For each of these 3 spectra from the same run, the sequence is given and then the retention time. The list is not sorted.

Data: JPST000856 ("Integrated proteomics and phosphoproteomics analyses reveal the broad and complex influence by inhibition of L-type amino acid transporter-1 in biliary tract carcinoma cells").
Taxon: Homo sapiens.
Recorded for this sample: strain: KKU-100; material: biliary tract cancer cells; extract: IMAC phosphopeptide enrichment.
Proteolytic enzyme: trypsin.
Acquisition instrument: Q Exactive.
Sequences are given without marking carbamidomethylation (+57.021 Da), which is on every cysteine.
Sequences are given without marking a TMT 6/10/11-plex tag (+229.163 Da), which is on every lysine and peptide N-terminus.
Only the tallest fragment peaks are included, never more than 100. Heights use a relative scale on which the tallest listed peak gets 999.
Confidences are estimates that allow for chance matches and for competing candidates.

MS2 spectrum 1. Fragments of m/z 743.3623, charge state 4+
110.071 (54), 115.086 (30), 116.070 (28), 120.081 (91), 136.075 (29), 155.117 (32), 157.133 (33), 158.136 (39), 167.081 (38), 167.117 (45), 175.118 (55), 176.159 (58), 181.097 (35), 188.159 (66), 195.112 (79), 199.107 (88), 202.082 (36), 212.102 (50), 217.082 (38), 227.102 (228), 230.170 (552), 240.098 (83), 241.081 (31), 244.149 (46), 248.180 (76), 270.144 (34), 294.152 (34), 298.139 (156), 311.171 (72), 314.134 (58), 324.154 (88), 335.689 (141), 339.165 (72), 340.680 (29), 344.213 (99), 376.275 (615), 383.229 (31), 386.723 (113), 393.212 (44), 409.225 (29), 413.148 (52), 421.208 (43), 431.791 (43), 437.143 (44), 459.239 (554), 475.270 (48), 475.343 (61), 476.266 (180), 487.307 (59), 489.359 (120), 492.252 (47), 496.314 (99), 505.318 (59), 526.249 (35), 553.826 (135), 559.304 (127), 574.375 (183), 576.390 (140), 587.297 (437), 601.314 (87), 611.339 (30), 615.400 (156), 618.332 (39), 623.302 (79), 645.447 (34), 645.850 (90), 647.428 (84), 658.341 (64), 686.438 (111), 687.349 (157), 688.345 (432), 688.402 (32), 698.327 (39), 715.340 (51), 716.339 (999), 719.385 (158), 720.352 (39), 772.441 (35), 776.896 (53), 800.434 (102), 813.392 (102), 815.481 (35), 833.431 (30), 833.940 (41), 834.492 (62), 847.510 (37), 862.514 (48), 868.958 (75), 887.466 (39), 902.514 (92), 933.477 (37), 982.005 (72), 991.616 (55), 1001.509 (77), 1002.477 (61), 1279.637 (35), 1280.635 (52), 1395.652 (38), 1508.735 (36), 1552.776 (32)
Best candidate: NDQEPPPEALDFS[Phospho]DDEKEK (high, 99%)
Fragment assignments:
| m/z | ion |
|---|---|
| 716.34 | b4 |
| 376.28 | y1 |
| 459.24 | b2 |
| 230.17 | cleaved tag |
| 587.30 | b3 |
| 688.35 | a4 |
| 227.10 | internal EP |
| 719.39 | y8-H3PO4^2 |
| 298.14 | internal PEA |
| 553.83 | y5^2 |
| 559.30 | a3 |
| 813.39 | b5 |
| 496.31 | y4^2 |
| 344.21 | b1 |
| 120.08 | imm. F |
| 645.85 | y7-H3PO4^2 |
| 199.11 | internal EP-CO |
| 324.15 | internal EPP |
| 195.11 | internal PP |
| 623.30 | internal PPEALD |
| 868.96 | y11-H3PO4^2 |
| 982.01 | y13-H3PO4^2 |
| 487.31 | y2-H2O |
| 505.32 | y2 |
| 991.62 | y4 |
| 776.90 | y9-H3PO4^2 |
| 167.12 | internal PP-CO |
| 431.79 | y3^2 |
| 421.21 | internal EPPP |
| 698.33 | b4-H2O |
| 933.48 | y12-H3PO4^2 |
| 526.25 | internal PEALD |
| 1552.78 | y9-H3PO4 |
| 611.34 | y6^2 |
Elution time: 68.1 minutes

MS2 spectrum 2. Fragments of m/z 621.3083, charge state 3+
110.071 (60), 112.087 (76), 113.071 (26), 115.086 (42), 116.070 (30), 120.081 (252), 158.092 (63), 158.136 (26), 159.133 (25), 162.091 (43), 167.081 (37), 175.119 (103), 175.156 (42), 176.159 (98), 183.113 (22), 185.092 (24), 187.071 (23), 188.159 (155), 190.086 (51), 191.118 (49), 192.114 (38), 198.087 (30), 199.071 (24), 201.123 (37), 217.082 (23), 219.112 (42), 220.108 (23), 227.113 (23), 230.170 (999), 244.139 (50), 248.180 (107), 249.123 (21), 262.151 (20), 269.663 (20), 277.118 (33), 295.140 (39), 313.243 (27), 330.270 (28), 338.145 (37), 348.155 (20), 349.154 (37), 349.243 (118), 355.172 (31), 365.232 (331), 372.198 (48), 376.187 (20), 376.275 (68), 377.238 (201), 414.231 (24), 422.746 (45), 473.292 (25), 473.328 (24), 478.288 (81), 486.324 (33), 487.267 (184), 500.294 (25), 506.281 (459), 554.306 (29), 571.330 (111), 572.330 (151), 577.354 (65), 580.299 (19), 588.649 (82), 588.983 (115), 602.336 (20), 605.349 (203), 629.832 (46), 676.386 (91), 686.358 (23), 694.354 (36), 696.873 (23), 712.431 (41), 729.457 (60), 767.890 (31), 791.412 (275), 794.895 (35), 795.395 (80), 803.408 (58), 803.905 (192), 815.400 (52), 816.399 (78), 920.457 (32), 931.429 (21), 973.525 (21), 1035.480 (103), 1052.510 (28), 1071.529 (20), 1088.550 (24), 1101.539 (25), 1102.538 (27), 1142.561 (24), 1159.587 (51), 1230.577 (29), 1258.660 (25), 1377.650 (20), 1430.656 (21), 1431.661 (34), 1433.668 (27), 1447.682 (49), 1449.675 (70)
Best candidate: FEVADEDKQS[Phospho]R (high, 99%)
Fragment assignments:
| m/z | ion |
|---|---|
| 230.17 | cleaved tag |
| 506.28 | b2 |
| 365.23 | y4-H3PO4^2 |
| 791.41 | b5 |
| 120.08 | imm. F |
| 605.35 | b3 |
| 377.24 | b1 |
| 487.27 | y6-H3PO4^2 |
| 349.24 | a1 |
| 588.98 | prec-H3PO4^3 M+1 |
| 1035.48 | b7 |
| 175.12 | y1 |
| 676.39 | b4 |
| 588.65 | prec-H3PO4^3 |
| 478.29 | a2 |
| 112.09 | imm. R-NH3 |
| 577.35 | a3 |
| 158.09 | y1-NH3 |
| 729.46 | y4-H3PO4 |
| 1159.59 | y8-H3PO4 |
| 244.14 | y2-H3PO4 |
| 372.20 | y3-H3PO4 |
| 629.83 | y9-H3PO4^2 |
| 422.75 | y5-H3PO4^2 |
| 694.35 | y10-H3PO4^2 |
| 486.32 | internal KQ |
| 920.46 | b6 |
| 1258.66 | y9-H3PO4 |
| 473.29 | internal DK |
| 1088.55 | y7-H3PO4 |
| 696.87 | b8^2 |
| 187.07 | internal AD |
| 973.53 | y6-H3PO4 |
| 602.34 | internal EDK |
| 580.30 | y8-H3PO4^2 |
Elution time: 54.2 minutes

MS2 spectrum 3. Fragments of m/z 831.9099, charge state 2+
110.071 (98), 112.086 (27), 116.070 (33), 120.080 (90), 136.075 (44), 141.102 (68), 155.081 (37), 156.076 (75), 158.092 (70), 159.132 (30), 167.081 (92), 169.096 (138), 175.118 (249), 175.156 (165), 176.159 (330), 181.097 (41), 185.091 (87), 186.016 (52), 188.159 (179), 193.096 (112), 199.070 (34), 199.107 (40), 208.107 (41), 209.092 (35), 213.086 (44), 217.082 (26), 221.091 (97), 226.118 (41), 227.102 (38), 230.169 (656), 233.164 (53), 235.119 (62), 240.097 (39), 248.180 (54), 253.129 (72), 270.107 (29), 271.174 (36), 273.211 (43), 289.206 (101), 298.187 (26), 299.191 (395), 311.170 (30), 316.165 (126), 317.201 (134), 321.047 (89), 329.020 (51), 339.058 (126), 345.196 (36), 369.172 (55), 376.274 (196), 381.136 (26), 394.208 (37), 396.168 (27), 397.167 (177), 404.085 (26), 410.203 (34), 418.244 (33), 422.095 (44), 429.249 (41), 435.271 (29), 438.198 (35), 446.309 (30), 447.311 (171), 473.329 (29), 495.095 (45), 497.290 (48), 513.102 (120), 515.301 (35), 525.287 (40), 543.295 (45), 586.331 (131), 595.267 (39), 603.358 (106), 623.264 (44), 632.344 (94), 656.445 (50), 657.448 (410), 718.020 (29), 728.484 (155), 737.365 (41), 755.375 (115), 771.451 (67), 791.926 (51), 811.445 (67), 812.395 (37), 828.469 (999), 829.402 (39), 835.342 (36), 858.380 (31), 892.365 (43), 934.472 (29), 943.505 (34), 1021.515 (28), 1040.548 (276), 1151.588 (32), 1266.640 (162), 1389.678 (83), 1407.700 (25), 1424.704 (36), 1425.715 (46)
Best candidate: S[Phospho]PEPDGPAPAFLR (high, 99%)
Fragment assignments:
| m/z | ion |
|---|---|
| 828.47 | y8 |
| 230.17 | cleaved tag |
| 1040.55 | y10 |
| 175.12 | y1 |
| 397.17 | b1 |
| 1266.64 | y12 |
| 586.33 | y5-NH3 |
| 316.17 | internal PAF |
| 603.36 | y5 |
| 120.08 | imm. F |
| 158.09 | y1-NH3 |
| 811.45 | y8-NH3 |
| 771.45 | y7 |
| 369.17 | a1 |
| 623.26 | b3 |
| 892.37 | b6 |
| 226.12 | internal GPA |
| 429.25 | internal PAFL |
| 737.37 | b5-H3PO4 |
| 525.29 | b3-H3PO4 |
| 595.27 | a3 |
| 835.34 | b5 |
| 271.17 | y2-NH3 |
| 438.20 | internal PDGPA |
| 943.51 | y9 |
| 418.24 | y3-NH3 |
| 1151.59 | y11-H2O |
| 270.11 | internal PDG |
| 435.27 | y3 |
| 112.09 | imm. R-NH3 |
Elution time: 69.7 minutes